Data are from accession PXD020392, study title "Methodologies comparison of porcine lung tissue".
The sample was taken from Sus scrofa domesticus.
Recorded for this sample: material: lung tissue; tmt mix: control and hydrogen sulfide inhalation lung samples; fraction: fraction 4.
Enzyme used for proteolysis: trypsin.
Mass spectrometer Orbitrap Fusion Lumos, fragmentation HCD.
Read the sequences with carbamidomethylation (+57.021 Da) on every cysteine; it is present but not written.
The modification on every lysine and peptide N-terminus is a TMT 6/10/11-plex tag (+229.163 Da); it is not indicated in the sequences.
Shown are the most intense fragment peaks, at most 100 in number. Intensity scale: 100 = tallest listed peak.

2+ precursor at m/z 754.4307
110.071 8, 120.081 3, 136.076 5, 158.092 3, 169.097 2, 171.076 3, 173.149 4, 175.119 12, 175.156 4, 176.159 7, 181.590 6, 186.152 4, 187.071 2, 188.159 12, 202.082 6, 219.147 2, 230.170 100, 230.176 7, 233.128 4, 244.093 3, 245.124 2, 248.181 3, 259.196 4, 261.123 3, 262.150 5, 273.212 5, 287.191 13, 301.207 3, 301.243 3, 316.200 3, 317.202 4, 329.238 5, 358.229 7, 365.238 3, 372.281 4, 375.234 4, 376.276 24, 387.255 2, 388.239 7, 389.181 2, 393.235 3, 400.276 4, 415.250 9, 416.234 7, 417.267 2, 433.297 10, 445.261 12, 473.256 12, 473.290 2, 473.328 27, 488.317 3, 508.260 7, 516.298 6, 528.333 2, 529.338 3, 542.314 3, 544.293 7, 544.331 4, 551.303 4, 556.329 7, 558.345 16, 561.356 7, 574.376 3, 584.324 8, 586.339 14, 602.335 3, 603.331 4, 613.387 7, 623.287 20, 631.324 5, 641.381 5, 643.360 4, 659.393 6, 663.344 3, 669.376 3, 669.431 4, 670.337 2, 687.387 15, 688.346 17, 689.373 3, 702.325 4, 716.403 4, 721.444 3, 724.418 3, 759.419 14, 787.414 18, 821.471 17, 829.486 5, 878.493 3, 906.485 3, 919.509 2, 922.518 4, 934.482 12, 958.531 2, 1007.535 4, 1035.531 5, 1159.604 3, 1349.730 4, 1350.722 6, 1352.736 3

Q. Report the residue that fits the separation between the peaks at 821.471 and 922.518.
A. Spacing 101.047 -> threonine (T), residue mass 101.048.

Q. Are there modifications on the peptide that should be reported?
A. None to report.

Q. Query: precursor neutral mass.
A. Using (m/z − 1.00728) × 2, the mass is 1506.847 Da.

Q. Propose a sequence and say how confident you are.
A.
- GEGLTPYQGK - firm

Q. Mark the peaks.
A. 230.17 (whole tag), 376.28 (y1), 821.47 (y5), 558.35 (a4), 687.39 (b5), 586.34 (b4), 287.19 (b1), 473.26 (b3), 445.26 (a3), 433.30 (y2), 388.24 (a2), 416.23 (b2), 561.36 (y3), 659.39 (a5), 136.08 (Y immonium), 259.20 (a1), 922.52 (y6), 544.33 (y3-NH3), 724.42 (y4), 602.34 (y9-H2O++), 669.38 (b5-H2O), 389.18 (internal PYQ)

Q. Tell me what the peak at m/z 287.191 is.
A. m/z 287.191 is identified as b1, representing the first residue (G), charge 1+.

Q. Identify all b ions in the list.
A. b1, b2, b3, b4 and b5.

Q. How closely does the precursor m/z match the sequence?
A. Taking 754.4297 as the calculated m/z, the error equals +1.4 ppm.